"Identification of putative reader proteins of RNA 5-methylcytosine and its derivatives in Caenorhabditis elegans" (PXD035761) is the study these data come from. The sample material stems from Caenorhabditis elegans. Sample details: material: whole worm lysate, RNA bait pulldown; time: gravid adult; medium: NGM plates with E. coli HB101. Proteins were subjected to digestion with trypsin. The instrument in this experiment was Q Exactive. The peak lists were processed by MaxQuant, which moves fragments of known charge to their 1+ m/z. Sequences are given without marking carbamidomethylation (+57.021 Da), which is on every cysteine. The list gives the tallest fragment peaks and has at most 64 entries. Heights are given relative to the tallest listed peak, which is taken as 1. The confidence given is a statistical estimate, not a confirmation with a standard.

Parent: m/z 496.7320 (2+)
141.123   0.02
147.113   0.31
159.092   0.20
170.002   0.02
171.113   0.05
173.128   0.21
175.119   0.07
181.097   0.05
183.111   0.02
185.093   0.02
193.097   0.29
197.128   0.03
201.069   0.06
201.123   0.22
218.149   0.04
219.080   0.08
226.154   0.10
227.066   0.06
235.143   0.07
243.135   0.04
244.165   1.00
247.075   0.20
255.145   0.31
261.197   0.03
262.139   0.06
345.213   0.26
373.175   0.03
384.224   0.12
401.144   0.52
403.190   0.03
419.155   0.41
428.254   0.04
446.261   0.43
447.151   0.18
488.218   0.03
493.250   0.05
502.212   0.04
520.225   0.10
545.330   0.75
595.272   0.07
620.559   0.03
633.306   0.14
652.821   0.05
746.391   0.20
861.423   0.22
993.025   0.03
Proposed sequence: MDLIEEDK (confidence 0.99)
Modifications: none
Formula: C41H69N9O17S
Precursor mass error: -3.8 ppm
Backbone bonds with an ion: 6 of 7
Source protein: GTP-binding protein (raga-1, Q22743)
Order taken from the database: none
Ions assigned:
- 147.11: y1
- 262.14: y2
- 520.23: y4
- 633.31: y5
- 746.39: y6
- 861.42: y7
- 247.08: b2
- 373.18: y3-H2O
- 502.21: y4-H2O
- 219.08: a2
- 488.22: precursor-NH3++